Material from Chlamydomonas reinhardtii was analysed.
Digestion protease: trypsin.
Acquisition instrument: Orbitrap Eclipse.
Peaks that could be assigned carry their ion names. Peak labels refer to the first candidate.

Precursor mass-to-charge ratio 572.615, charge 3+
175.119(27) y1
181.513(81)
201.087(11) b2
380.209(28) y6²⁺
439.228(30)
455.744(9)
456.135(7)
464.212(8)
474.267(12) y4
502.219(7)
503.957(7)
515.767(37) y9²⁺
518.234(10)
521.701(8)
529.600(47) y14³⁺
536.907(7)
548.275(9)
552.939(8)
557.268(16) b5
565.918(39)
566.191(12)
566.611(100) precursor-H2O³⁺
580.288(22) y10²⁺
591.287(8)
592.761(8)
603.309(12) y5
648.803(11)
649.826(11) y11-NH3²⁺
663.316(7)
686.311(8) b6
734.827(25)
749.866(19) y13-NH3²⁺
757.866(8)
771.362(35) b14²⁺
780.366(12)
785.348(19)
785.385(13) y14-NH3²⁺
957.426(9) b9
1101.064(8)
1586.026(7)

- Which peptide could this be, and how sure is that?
  EAAEREAAEREVAER 99%